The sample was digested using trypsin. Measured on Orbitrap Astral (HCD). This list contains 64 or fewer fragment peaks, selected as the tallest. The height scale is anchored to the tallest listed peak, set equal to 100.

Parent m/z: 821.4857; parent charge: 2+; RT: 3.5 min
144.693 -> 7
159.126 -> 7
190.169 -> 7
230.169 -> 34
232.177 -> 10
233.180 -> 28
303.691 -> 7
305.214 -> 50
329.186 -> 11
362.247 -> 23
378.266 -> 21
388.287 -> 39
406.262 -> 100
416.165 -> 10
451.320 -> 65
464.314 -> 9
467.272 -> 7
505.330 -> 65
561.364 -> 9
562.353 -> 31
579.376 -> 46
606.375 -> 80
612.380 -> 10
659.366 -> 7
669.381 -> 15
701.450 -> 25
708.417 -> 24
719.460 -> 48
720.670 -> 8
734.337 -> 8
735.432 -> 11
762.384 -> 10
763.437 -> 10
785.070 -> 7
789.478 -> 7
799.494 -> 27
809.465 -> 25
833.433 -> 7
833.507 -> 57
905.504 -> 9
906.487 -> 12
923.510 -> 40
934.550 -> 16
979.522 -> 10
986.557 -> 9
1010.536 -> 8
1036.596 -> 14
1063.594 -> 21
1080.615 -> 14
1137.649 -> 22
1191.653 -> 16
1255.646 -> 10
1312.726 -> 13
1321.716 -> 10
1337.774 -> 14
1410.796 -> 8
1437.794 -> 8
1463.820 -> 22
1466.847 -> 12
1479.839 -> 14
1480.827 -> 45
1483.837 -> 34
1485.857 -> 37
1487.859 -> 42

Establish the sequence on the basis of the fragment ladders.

The uncharged mass of the precursor at m/z 821.4857 (2+) is 1640.957 Da.

For the y series, read from the C-terminus and start from water plus a proton (19.018):
y1 451.320: +432.302 = K(+304.21)
y2 579.376: +128.056 = Q
y3 708.417: +129.041 = E
y4 809.465: +101.048 = T
y5 923.510: +114.045 = N
y6 1036.596: +113.086 = L/I
y7 1137.649: +101.053 = T
Last y ion to MH+: 504.32 = a gap that may be L/I + S, or T + V, after taking off the terminal +304.21 (this step gives no order)

b fragments, read from the N-terminus, starting with one proton (1.007):
b1 406.262: +405.255 = T with the terminal +304.21
b2 505.330: +99.068 = V
b3 606.375: +101.045 = T
b4 719.460: +113.085 = L/I
b5 833.507: +114.047 = N
b6 934.550: +101.043 = T
b7 1063.594: +129.044 = E
b8 1191.653: +128.059 = Q
Step from the final b ion to the whole peptide (MH+ - H2O): 432.30 = K(+304.21)

The matched sequence, (+304.21)-TVTINTEQK(+304.21), has a theoretical mass of 1640.959 Da. Telling L from I takes more than these masses.

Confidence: 99%
Peak identities:
| m/z | ion |
|---|---|
| 305.214 | cleaved tag |
| 378.266 | a1 |
| 406.262 | b1 |
| 451.320 | y1 |
| 505.330 | b2 |
| 561.364 | y2-H2O |
| 562.353 | y2-NH3 |
| 579.376 | y2 |
| 606.375 | b3 |
| 701.450 | b4-H2O |
| 708.417 | y3 |
| 719.460 | b4 |
| 809.465 | y4 |
| 833.507 | b5 |
| 905.504 | y5-H2O |
| 906.487 | y5-NH3 |
| 923.510 | y5 |
| 934.550 | b6 |
| 1036.596 | y6 |
| 1063.594 | b7 |
| 1137.649 | y7 |
| 1191.653 | b8 |